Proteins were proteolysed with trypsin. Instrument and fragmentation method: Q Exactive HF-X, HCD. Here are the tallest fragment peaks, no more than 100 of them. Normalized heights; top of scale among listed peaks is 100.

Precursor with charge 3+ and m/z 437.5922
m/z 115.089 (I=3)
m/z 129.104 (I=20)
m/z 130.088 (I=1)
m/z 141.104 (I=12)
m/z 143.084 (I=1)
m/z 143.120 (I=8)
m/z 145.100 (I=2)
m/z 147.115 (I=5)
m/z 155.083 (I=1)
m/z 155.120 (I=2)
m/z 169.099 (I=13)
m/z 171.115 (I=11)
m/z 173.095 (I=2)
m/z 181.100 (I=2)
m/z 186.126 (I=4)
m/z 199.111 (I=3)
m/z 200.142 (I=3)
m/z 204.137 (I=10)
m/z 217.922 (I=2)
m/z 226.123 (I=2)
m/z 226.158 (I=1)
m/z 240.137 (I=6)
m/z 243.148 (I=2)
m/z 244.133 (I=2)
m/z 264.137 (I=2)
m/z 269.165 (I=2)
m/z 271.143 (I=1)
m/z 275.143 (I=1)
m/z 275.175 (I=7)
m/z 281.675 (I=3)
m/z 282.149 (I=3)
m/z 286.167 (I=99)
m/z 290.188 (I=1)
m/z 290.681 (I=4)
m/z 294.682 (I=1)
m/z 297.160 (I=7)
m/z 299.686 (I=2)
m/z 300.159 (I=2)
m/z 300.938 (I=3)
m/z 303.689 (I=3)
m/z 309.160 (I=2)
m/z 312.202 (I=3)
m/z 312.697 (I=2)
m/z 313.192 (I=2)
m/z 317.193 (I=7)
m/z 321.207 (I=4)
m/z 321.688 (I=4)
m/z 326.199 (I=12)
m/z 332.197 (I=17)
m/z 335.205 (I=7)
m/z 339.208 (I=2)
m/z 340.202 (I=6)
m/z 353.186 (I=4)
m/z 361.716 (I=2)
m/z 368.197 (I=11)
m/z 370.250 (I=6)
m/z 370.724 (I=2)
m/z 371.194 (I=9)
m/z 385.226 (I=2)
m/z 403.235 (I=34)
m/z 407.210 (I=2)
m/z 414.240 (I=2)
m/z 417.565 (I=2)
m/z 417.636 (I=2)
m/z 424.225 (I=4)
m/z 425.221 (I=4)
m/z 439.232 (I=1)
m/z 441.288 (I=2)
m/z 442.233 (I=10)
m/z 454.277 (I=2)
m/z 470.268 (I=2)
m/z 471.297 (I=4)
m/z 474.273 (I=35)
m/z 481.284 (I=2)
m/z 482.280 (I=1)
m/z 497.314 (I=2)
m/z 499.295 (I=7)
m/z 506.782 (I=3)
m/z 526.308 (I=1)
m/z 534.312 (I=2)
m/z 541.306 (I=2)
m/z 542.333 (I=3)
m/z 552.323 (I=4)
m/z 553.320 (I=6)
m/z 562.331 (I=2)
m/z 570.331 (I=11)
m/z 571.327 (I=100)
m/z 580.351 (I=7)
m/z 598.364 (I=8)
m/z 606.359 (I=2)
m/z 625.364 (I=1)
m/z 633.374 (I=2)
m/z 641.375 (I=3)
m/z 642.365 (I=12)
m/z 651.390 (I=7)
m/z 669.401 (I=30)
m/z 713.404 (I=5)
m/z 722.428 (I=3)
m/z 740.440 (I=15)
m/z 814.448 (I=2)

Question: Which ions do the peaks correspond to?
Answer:
147.115 y1
204.137 y2
275.175 y3
332.197 y4
403.235 y5
474.273 y6
571.327 y7
286.167 y7(2+)
642.365 y8
321.688 y8(2+)
713.404 y9
814.448 y10
506.782 y12(2+)
171.115 b2
497.314 b5
598.364 b6
299.686 b6(2+)
669.401 b7
335.205 b7(2+)
740.440 b8
370.724 b8(2+)
129.104 y1-18
130.088 y1-17
186.126 y2-18
141.104 b3-18(2+)
580.351 b6-18
290.681 b6-18(2+)
651.390 b7-18
326.199 b7-18(2+)
722.428 b8-18
361.716 b8-18(2+)
481.284 b11-18(2+)
143.120 a2
115.089 AA-28 internal
143.084 AA internal
145.100 TA-28 internal
155.083 TA-18 internal
169.099 AP internal
173.095 TA internal
181.100 PT-18 internal
199.111 PT internal
200.142 AK internal
226.123 TAA-18 internal
226.158 KP internal
240.137 AAP internal
244.133 TAA internal
271.143 AAGA internal
282.149 PTT-18 internal
297.160 PAAG internal
300.159 PTT internal
368.197 PAAGA internal
371.194 PTTA internal
425.221 PAAGAG internal
442.233 PTTAA internal

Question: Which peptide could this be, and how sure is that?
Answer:
- VAKPTTAAPAAGAGK (99%)